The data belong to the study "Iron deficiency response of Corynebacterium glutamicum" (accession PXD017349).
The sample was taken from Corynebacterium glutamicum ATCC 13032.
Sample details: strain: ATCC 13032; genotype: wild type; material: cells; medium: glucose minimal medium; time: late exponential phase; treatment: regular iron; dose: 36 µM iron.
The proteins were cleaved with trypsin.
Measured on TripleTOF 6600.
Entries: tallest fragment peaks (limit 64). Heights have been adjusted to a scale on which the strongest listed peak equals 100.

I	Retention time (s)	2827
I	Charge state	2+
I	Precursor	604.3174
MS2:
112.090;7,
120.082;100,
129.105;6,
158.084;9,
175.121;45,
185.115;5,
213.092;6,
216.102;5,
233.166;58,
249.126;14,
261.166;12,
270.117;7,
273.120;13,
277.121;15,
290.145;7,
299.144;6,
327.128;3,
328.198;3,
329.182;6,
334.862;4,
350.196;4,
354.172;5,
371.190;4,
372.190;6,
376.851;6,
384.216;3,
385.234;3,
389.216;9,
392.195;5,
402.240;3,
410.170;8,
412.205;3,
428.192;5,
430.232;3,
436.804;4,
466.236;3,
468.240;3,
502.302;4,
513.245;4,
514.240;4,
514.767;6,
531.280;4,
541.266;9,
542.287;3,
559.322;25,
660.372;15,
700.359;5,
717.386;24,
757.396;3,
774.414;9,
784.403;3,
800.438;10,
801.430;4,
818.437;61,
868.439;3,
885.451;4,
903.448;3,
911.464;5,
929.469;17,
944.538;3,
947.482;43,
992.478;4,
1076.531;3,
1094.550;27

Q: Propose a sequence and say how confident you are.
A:
1) IFETGTGLVDR: 0.99

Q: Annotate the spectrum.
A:
- immonium F, 120.082
- y8, 818.437
- a2, 233.166
- y1, 175.121
- y9, 947.482
- y10, 1094.550
- y5, 559.322
- y7, 717.386
- y9-H2O, 929.469
- int(FE), 277.121
- y6, 660.372
- int(FE-CO), 249.126
- y2-NH3, 273.120
- y8-H2O, 800.438
- y3, 389.216
- y2, 290.145
- b3-H2O, 372.190
- int(GTGL), 329.182
- y7-NH3, 700.359
- y4, 502.302
- y7-H2O++, 350.196
- b8-H2O, 801.430
- y5-NH3, 542.287
- y10-H2O, 1076.531

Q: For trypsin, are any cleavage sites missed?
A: No missed sites.

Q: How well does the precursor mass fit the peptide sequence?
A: The calculated value is m/z 604.3195, and the resulting error is -3.5 ppm.

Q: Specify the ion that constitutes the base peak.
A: The m/z 120.082 peak is immonium F, meaning the immonium ion of phenylalanine.

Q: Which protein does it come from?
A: Predicted aminomethyltransferase related to GcvT (Cgl2581, Q8NMJ2), residues 57 to 67.